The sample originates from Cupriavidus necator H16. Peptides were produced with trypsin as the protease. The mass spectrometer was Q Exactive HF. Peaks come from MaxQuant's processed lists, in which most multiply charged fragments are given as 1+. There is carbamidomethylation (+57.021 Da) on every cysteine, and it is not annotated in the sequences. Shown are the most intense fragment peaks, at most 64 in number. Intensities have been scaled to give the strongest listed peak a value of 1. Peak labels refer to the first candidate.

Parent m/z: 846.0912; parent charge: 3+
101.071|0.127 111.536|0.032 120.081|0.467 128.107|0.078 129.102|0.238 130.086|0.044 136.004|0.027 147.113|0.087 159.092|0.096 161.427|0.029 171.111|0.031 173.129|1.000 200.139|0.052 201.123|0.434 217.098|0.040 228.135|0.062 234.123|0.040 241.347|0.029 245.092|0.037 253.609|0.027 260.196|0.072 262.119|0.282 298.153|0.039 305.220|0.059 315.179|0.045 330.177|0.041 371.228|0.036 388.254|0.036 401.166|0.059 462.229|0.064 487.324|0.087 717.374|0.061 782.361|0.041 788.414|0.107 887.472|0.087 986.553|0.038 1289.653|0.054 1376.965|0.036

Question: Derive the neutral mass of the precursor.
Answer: 2535.252 Da, obtained as 3 × (m/z − 1.00728).

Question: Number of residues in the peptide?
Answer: Residue count: 23.

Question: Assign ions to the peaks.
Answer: 147.113 y1 +K | 260.196 y2 +I | 388.254 y3 +Q | 487.324 y4 +V | 717.374 y6 +DD | 788.414 y7 +A | 887.472 y8 +V | 986.553 y9 +V | 1289.653 y12 +DTS | 201.123 b2 +TV | 462.229 b4 +FN | 129.102 y1-18 | 130.086 y1-17 | 371.228 y3-17 | 330.177 b3-18 | 173.129 a2 | 171.111 internal IG | 200.139 internal NI-28 | 228.135 internal NI | 234.123 internal FN-28 | 262.119 internal FN | 315.179 internal WK | 401.166 internal VADD | 101.071 Q immonium | 120.081 F immonium | 159.092 W immonium

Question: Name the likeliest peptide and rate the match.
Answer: TVFNIGDGEWKDTSVVADDVQIK - 99%

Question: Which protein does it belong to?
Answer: Polyisoprenoid-binding protein (H16_A3122, Q0K724), residues 159 to 181.

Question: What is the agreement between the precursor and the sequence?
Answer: The m/z should be 846.0904 in theory, so the error is +1.0 ppm.

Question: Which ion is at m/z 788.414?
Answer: m/z 788.414 is labelled y7, which refers to the last 7 residues (ADDVQIK), charge 1+.